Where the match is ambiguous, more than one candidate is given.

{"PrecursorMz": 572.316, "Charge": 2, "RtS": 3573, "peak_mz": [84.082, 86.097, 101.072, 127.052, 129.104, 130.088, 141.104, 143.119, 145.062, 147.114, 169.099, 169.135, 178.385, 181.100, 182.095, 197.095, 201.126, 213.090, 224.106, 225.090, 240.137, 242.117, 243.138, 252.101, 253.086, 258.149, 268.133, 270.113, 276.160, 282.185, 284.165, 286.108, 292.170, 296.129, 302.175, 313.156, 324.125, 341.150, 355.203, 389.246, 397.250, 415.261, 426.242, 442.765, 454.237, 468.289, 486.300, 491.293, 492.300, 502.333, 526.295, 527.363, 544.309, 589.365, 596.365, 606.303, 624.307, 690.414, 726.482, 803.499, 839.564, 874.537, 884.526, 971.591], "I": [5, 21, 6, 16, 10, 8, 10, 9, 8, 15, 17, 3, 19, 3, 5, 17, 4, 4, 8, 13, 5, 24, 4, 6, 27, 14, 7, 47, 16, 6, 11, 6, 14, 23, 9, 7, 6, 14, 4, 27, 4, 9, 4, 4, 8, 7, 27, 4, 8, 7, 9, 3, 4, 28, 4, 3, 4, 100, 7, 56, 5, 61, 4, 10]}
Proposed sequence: D[+57.0215]PAITSILEK
Confidence: low
Could also be: [+57.0215]-DPAITSILEK [very low]
Protein match: Carboxypeptidase A4 (CPA4, Q9UI42) | Residues: 205-214 | Neutral mass: 1142.617 Da
Fragment annotation, taking the likeliest candidate: y6 = 690.414, y8 = 874.537, y7 = 803.499, b2 = 270.113, y5 = 589.365, y3 = 389.246, y9++ = 486.300, a2 = 242.117, imm(L/I) = 86.097, int PA = 169.099, y2 = 276.160, y1 = 147.114, y2-H2O = 258.149, b3 = 341.150, int ITS-H2O = 284.165, y9 = 971.591, y1-H2O = 129.104, int PA-CO = 141.104, int ITSI = 415.261, int ITS = 302.175, b4 = 454.237, a1 = 145.062, y1-NH3 = 130.088, y4 = 502.333, a3 = 313.156, int PAI = 282.185, b2-H2O = 252.101, imm(K-NH3) = 84.082, int LE = 243.138, a4 = 426.242, b6-H2O = 624.307, int SI = 201.126

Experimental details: Sample origin: Homo sapiens. Digestion of the proteins employed trypsin. How were the spectra acquired? On Orbitrap Fusion Lumos, using HCD.